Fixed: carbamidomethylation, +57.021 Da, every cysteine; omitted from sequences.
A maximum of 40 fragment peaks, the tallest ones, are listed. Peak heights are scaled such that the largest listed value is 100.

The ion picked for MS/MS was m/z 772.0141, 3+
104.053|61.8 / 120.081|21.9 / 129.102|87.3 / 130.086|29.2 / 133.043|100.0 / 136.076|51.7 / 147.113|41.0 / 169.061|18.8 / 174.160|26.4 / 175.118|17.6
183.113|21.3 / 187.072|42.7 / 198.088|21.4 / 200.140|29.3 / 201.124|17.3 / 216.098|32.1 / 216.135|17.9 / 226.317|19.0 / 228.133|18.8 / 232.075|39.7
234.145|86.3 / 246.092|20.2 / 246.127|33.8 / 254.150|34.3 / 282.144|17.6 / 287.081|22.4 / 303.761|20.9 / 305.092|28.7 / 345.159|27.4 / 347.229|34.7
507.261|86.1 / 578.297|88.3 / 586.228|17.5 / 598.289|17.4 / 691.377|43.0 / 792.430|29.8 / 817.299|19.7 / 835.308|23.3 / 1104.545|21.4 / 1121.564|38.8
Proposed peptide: EGICGSCAMNIGGTNTLACISK
Confidence: high
Modified residues: only the fixed ones
Molecular formula: C91H156N28O34S4
Share of listed intensity explained: 83%
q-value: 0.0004
Taxon: Drosophila melanogaster
Precursor neutral mass: 2313.020 Da
Order not shown by the fragments: E1-G2, I3-A8, M9-I11, G12-N15
Peaks accounted for:
147.113 y1
234.145 y2
347.229 y3
507.261 y4
578.297 y5
691.377 y6
792.430 y7
1121.564 y11
187.072 b2
835.308 b8
129.102 y1-H2O
130.086 y1-NH3
216.135 y2-H2O
1104.545 y11-NH3
169.061 b2-H2O
282.144 b3-H2O
586.228 b6-H2O
817.299 b8-H2O
183.113 int IS-H2O
198.088 int TN-H2O
200.140 int NI-CO
201.124 int IS
216.098 int TN
228.133 int NI
232.075 int CA
246.092 int MN
287.081 int CGS-H2O
305.092 int CGS
345.159 int LAC
104.053 imm(M)
133.043 imm(C(cam))

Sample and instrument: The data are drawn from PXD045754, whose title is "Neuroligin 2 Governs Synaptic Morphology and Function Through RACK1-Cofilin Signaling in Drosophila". In terms of species, the sample is from Drosophila melanogaster. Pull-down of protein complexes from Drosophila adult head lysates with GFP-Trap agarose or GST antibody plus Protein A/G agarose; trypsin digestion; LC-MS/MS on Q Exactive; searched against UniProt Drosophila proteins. Conditions of this sample: extract: affinity pull-down. Proteolysis: trypsin. Spectra were acquired by HCD fragmentation; the instrument was Q Exactive.